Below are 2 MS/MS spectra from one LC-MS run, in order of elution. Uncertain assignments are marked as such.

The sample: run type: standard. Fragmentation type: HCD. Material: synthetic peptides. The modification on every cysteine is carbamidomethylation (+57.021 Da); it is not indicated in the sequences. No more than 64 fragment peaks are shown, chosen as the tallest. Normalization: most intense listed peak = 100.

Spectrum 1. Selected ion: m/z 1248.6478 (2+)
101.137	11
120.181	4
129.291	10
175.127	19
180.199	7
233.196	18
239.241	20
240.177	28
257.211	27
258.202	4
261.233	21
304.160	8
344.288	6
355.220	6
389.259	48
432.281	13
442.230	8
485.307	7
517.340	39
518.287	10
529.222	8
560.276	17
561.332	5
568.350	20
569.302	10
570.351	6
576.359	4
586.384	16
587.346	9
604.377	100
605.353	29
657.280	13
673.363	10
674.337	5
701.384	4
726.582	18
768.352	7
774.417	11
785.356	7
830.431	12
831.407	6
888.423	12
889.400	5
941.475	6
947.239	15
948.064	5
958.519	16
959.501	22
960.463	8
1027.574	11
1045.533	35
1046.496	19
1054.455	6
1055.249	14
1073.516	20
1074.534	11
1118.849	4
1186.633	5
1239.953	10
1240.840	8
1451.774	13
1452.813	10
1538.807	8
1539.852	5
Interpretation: FLQKSPEQSPPAINANTLQQER
Confidence: very strong, 99%
Error: +1.7 ppm
Labelled peaks: y2 304.160 | y4 560.276 | y5 673.363 | y6 774.417 | y8 959.501 | y9 1073.516 | y10 1186.633 | y13 1451.774 | y14 1538.807 | b6 701.384 | b7 830.431 | b9 1045.533 | b8-NH3 941.475

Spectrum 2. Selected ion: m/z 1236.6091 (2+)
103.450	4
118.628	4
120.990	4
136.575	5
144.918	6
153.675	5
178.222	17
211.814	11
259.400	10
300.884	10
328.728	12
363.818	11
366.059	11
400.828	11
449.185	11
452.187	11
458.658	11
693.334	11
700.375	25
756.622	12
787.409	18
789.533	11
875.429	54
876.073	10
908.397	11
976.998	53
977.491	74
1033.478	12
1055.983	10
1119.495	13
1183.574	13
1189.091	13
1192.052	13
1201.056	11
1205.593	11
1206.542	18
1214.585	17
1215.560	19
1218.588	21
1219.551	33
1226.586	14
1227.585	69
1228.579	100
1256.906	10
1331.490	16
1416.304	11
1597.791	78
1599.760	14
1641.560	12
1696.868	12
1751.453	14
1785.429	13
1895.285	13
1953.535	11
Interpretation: AGYLDQQVPYTFSSKSPGNGSLR
Confidence: weak, 60%
Other candidates: another sequence or form - weak, 40%
Labelled peaks: y7 700.375 | y8 787.409 | y15 1597.791 | y16 1696.868 | y18(2+) 976.998 | b8 875.429 | b11-H2O 1218.588 | y18(2+) iso1 977.491